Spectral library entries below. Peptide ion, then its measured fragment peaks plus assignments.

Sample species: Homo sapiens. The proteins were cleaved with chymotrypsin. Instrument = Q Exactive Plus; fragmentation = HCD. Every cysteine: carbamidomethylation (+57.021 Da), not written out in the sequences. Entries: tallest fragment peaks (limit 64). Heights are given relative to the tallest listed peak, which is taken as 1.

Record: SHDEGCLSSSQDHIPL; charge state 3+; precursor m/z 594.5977
[101.071]=0.12 immonium Q
[102.055]=0.20 immonium E
[104.053]=0.09
[110.071]=0.47 immonium H
[116.017]=0.12
[120.081]=0.49
[129.102]=1.00
[132.102]=0.15 y1
[133.043]=0.10 immonium C(cam)
[136.076]=0.93
[143.118]=0.10
[150.058]=0.10
[157.134]=0.12
[165.054]=0.13
[166.086]=0.25
[171.113]=0.11
[173.092]=0.11
[173.128]=0.10
[182.081]=0.33
[185.128]=0.12
[188.070]=0.16
[197.128]=0.14
[200.140]=0.10
[201.087]=0.39
[201.122]=0.16
[210.025]=0.28
[215.139]=0.25
[225.098]=0.37 b2
[229.154]=0.90 y2
[231.171]=0.11
[235.143]=0.15
[240.134]=0.15
[243.134]=0.10
[253.093]=0.10
[263.139]=0.59
[277.118]=0.09
[318.145]=0.12
[346.140]=0.26
[355.069]=0.14
[356.069]=0.16
[364.150]=0.75
[366.178]=0.11 int(DHI)
[417.211]=0.11
[435.222]=0.12
[443.670]=0.09 b8++
[463.217]=0.11
[468.184]=0.09 int(SQDH)
[469.171]=0.13 b4
[526.188]=0.10 b5
[543.216]=0.15
[555.212]=0.15
[581.269]=0.18
[642.244]=0.13
[658.224]=0.09 a6
[668.301]=0.28
[686.220]=0.58 b6
[706.772]=0.16
[720.774]=0.26 b13++
[727.334]=0.09
[755.335]=0.23
[760.400]=0.11
[799.297]=0.22 b7
[983.467]=0.10 y9
[1000.480]=0.13
ID confidence: 0.99

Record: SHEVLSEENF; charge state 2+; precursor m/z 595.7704
[101.072]=0.06
[102.055]=0.23 immonium E
[110.072]=0.20 immonium H
[120.081]=1.00 immonium F
[129.102]=0.48
[132.102]=0.09
[136.076]=0.22
[165.055]=0.07
[166.086]=0.40 y1
[173.129]=0.05 int(LS-CO)
[182.081]=0.12
[183.149]=0.04
[197.128]=0.06
[199.072]=0.06 int(SE-H2O)
[201.123]=0.11 int(LS)
[210.025]=0.13
[217.081]=0.09 int(SE)
[221.091]=0.05
[225.098]=0.21 b2
[226.082]=0.07 int(EN-H2O)
[226.118]=0.05
[229.118]=0.06 int(EV)
[230.113]=0.09
[233.165]=0.35
[240.134]=0.09
[241.082]=0.06
[243.133]=0.29
[244.093]=0.06 int(EN)
[246.076]=0.08
[261.161]=0.13
[262.119]=0.05 y2-H2O
[263.102]=0.16 y2-NH3
[263.139]=0.07
[280.129]=0.12 y2
[294.181]=0.04
[300.155]=0.08
[313.187]=0.05
[328.130]=0.11
[354.141]=0.33 b3
[451.286]=0.10
[453.209]=0.39 b4
[465.280]=0.07
[473.264]=0.06
[493.756]=0.05
[529.807]=0.05
[538.300]=0.05 a5
[538.808]=0.16
[566.293]=0.31 b5
[572.379]=0.09
[635.314]=0.11 b6-H2O
[653.324]=0.10 b6
[669.405]=0.07
[687.415]=0.05
[764.354]=0.15 b7-H2O
[782.366]=0.12 b7
[798.445]=0.09
[802.388]=0.05
[816.478]=0.10
[911.401]=0.12 b8
[912.383]=0.06
[929.545]=0.17
[945.519]=0.08
[1025.439]=0.04
[1026.441]=0.11
ID confidence: 0.99

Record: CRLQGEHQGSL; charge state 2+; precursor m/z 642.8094
[101.071]=0.02 immonium Q
[110.071]=0.04 immonium H
[129.102]=0.03
[147.076]=0.01
[157.108]=0.01
[177.086]=0.01
[178.053]=0.01
[210.025]=0.03
[386.203]=0.02 y4-H2O
[404.212]=0.01 y4
[414.208]=0.02
[427.207]=0.02
[441.205]=0.04 b7++
[449.718]=0.05
[450.231]=0.02
[491.235]=0.02
[505.234]=0.08 b8++
[525.232]=0.01 b9-NH3++
[533.745]=0.05 b9++
[534.763]=0.02
[541.270]=0.01 y5
[543.275]=0.08
[546.262]=0.01
[558.278]=0.01 b4
[563.263]=0.01
[568.256]=0.04 b10-H2O++
[570.294]=0.01
[577.260]=0.04 b10++
[585.285]=0.03
[585.797]=0.01
[586.266]=0.02
[593.798]=0.24
[598.793]=0.02
[599.282]=0.06
[607.796]=1.00
[613.808]=0.02
[625.305]=0.02
[626.307]=0.02
[633.802]=0.04 p-H2O++
[634.302]=0.07
[634.818]=0.18
[744.345]=0.05 b6
[853.397]=0.01
[872.453]=0.01
[881.401]=0.06 b7
[910.886]=0.01
[1129.559]=0.01
ID confidence: 0.99